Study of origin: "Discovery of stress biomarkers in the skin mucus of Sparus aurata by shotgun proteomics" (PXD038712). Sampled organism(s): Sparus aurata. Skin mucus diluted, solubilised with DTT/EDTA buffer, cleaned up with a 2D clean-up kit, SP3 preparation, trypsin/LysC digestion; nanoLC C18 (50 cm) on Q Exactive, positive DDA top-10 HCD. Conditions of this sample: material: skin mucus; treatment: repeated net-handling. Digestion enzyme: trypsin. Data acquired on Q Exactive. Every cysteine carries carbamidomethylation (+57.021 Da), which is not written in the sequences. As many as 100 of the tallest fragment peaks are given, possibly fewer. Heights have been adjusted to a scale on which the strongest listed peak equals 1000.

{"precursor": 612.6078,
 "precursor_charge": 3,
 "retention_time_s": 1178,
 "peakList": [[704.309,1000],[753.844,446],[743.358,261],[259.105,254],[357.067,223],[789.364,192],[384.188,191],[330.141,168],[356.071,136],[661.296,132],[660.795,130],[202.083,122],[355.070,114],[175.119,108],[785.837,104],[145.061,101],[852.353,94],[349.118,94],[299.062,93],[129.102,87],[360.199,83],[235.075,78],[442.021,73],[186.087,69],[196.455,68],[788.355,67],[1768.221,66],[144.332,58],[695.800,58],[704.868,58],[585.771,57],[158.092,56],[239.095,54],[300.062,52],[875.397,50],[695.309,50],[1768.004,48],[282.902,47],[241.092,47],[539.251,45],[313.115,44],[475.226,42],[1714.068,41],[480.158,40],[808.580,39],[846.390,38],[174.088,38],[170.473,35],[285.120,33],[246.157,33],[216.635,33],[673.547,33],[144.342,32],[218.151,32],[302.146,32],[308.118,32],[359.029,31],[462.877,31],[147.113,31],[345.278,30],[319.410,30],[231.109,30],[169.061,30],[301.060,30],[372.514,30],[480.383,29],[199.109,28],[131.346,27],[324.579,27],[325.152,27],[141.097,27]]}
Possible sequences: {"SGNAVSNETSEERDNAR": "confident"}
PTMs: none
Monoisotopic mass: 1834.8042 Da
Precursor mass error: -1.4 ppm
Intensity explained: 53%
Bond coverage: 10 of 16
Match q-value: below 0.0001
Source protein: Ligand of numb-protein X 1 (LNX1, A0A671YDP4)
Protein positions: 266-282
Order not fixed by the main ion series: S1-G2, N7-E8, T9-R13
Fragment ions: [(145.061, "b2"), (158.092, "y1-17"), (174.088, "int(SN-28)"), (175.119, "y1"), (186.087, "int(NA)"), (202.083, "int(SN)"), (231.109, "a3"), (241.092, "b3-18"), (246.157, "y2"), (259.105, "b3"), (302.146, "a4"), (313.115, "b4-17"), (330.141, "b4"), (360.199, "y3"), (475.226, "y4"), (539.251, "y9^2"), (660.795, "y11^2"), (661.296, "y11^2 isotope"), (695.309, "y12-18^2"), (695.800, "y12-17^2"), (704.309, "y12^2"), (753.844, "y13^2"), (789.364, "y14^2"), (846.390, "y15^2")]